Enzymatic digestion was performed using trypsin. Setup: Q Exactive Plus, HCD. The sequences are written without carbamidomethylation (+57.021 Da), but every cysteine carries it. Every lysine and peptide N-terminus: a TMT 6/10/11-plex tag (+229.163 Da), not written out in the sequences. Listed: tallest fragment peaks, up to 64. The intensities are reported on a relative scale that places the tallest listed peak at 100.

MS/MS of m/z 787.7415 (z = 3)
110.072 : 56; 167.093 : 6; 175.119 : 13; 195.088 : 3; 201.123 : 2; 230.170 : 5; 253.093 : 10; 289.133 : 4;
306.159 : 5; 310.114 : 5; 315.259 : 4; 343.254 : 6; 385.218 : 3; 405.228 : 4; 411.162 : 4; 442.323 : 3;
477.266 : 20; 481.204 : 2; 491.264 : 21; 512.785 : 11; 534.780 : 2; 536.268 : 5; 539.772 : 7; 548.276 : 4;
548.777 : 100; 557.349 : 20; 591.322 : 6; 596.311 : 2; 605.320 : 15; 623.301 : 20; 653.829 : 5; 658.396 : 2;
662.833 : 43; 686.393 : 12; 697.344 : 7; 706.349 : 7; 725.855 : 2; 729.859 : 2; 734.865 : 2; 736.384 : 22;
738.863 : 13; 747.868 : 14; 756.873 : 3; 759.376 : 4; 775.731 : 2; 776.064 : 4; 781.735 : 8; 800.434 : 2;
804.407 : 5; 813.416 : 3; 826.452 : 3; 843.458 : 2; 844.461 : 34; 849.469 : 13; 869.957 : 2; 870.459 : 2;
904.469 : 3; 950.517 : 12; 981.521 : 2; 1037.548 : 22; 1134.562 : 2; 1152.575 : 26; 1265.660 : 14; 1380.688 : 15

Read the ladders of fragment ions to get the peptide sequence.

The precursor's neutral mass is 2360.203 Da, given m/z 787.7415 and charge 3+.

y series, reading in from the C-terminus, initial value water plus a proton (19.018):
y1 175.119: +156.101 = R
y2 306.159: +131.040 = M
y3 405.228: +99.069 = V
y4 536.268: +131.040 = M
y5 623.301: +87.033 = S
y6 736.384: +113.083 = L/I
y7 849.469: +113.085 = L/I
y8 950.517: +101.048 = T
y9 1037.548: +87.031 = S
y10 1152.575: +115.027 = D
y11 1265.660: +113.085 = L/I
y12 1380.688: +115.028 = D
From the last y ion to the whole peptide (MH+): 980.52 = a gap that this step does not resolve

b ladder (N-terminus first), start = proton (1.007):
b1 343.254: +342.247 = L/I with the terminal +229.16
b2 442.323: +99.069 = V
b3 557.349: +115.026 = D
b4 686.393: +129.044 = E
b6 844.461: +158.068 = maybe A + S, or G + T; order not shown
b7 981.521: +137.060 = H

Partial sequence: LVDE<158.068>HDLDSTLLSMVMR. Leu and Ile weigh the same, so both are written L.

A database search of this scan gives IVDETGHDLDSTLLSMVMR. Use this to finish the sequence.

Gap 158.068 -> TG (158.069)
The whole peptide comes to 2360.192 Da, against 2360.203 measured.

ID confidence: 0.99
Marked peaks: b8++ 548.777; Imm-H 110.072; b10++ 662.833; b6 844.461; y10 1152.575; y9 1037.548; y6 736.384; b7++ 491.264; y5 623.301; b3 557.349; b9++ 605.320; y12 1380.688; y11 1265.660; b12-H2O++ 747.868; y1 175.119; y7 849.469; b4 686.393; y8 950.517; int. HD 253.093; precursor-H2O+++ 781.735; b11++ 706.349; b8-H2O++ 539.772; b11-H2O++ 697.344; int. GH-CO 167.093; b1 343.254; intact tag 230.170; int. GHD 310.114; b13-H2O++ 804.407; b10-H2O++ 653.829; y2 306.159; y4 536.268; y3 405.228; y13++ 759.376; a1 315.259; int. TGHD 411.162; y2-NH3 289.133; b12++ 756.873; b2 442.323; b6-H2O 826.452; b13++ 813.416; int. GH 195.088; b15-H2O++ 904.469; int. HDLD 481.204; b7 981.521; b14++ isotope 870.459; a4 658.396; int. LS 201.123; y10-H2O 1134.562; b9-H2O++ 596.311; b14++ 869.957